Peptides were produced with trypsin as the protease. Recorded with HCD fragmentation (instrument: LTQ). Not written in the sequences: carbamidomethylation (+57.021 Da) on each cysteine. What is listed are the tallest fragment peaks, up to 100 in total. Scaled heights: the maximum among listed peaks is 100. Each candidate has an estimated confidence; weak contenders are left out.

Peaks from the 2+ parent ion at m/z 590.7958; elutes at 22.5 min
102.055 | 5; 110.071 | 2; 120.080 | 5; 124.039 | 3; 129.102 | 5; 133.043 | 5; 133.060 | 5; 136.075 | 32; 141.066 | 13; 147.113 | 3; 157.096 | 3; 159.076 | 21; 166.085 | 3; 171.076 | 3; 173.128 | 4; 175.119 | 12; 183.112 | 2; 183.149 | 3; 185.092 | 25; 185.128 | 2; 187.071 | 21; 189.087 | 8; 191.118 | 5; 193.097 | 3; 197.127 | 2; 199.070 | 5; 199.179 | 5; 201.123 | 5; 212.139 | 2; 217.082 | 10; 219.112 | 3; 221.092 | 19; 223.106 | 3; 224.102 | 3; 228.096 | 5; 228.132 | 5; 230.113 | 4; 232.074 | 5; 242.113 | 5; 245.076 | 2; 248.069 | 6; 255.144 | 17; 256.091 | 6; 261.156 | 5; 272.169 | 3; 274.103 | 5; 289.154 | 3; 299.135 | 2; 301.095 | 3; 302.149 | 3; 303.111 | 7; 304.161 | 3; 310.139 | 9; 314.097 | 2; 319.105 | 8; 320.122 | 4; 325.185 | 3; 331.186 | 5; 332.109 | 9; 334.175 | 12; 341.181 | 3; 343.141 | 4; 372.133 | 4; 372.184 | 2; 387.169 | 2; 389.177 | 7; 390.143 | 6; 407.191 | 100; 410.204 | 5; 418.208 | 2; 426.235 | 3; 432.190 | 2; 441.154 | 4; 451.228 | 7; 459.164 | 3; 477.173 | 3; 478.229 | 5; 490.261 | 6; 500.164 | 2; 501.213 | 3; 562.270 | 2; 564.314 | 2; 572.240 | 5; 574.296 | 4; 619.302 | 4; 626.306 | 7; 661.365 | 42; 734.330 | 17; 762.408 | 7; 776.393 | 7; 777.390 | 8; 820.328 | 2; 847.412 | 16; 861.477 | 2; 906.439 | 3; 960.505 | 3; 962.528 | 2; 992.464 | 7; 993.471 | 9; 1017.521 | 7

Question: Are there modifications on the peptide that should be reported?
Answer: Modifications to report: none.

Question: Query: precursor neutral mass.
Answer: (m/z − 1.00728) × 2 = 1179.577 Da.

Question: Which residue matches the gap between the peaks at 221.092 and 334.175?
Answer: The spacing of 113.083 matches leucine or isoleucine (L/I), whose residue mass is 113.084.

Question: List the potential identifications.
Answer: YGLLDETQNK (confidence 99%)

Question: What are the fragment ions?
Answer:
imm. Y	136.075
b2	221.092
y6	734.330
y7	847.412
b3	334.175
y9	1017.521
y4	490.261
y2	261.156
y1-H2O	129.102
imm. E	102.055
y5	619.302
a2	193.097
y1	147.113
y8	960.505
y3-NH3	372.184
Probable second peptide in the scan: GESEDPIFER, charge 2, m/z 589.77; its peaks: y1 175.119, b2 187.071, b3 274.103, y2 304.161, y3 451.228, y4 564.314, y5 661.365, y6 776.393, y8 992.464